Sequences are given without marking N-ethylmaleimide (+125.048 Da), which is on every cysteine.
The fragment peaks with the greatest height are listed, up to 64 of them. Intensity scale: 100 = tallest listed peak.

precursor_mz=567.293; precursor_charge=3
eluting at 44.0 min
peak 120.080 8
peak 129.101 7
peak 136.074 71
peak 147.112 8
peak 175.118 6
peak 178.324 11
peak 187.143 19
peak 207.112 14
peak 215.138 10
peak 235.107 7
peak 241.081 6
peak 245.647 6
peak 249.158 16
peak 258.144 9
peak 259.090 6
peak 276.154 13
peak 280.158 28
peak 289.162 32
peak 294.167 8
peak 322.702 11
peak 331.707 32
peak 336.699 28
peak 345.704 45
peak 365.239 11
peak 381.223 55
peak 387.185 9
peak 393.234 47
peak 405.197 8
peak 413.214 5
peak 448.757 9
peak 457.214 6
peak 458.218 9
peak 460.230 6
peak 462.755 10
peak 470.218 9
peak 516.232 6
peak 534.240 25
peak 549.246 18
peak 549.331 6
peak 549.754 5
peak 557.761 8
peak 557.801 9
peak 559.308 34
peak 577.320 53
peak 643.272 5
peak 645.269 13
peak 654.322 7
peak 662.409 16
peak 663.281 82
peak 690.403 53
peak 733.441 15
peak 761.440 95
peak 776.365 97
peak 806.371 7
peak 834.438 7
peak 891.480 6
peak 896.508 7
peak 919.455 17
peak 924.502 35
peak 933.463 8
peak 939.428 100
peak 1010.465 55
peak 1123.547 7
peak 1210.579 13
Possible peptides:
- RHVPSLAYLEEEEK, 99%
Modifications: none | Molecular formula: C75H118N20O25 | Theoretical neutral mass: 1698.8577 Da | Intensity explained: 82% | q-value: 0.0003 | Measured neutral mass: 1698.857 Da
Annotated peaks:
* 147.112 = y(1) +K
* 276.154 = y(2) +E
* 405.197 = y(3) +E
* 534.240 = y(4) +E
* 663.281 = y(5) +E
* 776.365 = y(6) +L
* 939.428 = y(7) +Y
* 470.218 = y(7) 2+
* 1010.465 = y(8) +A
* 1123.547 = y(9) +L
* 1210.579 = y(10) +S
* 654.322 = y(11) 2+ +P
* 294.167 = b(2) +RH
* 393.234 = b(3) +V
* 245.647 = b(4) 2+ +P
* 577.320 = b(5) +S
* 289.162 = b(5) 2+
* 690.403 = b(6) +L
* 345.704 = b(6) 2+
* 761.440 = b(7) +A
* 381.223 = b(7) 2+
* 924.502 = b(8) +Y
* 462.755 = b(8) 2+
* 129.101 = y(1)-H2O
* 258.144 = y(2)-H2O
* 387.185 = y(3)-H2O
* 516.232 = y(4)-H2O
* 645.269 = y(5)-H2O
* 559.308 = b(5)-H2O
* 280.158 = b(5)-H2O 2+
* 336.699 = b(6)-H2O 2+
* 365.239 = a(3)
* 662.409 = a(6)
* 733.441 = a(7)
* 896.508 = a(8)
* 207.112 = int. AY-CO
* 235.107 = int. AY
* 241.081 = int. EE-H2O
* 259.090 = int. EE
* 136.074 = Y immonium

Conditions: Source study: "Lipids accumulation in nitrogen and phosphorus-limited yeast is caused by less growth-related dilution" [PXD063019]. Species in the dataset: Yarrowia lipolytica and Rhodotorula toruloides. Digestion enzyme: trypsin. Precursor fragmentation: HCD.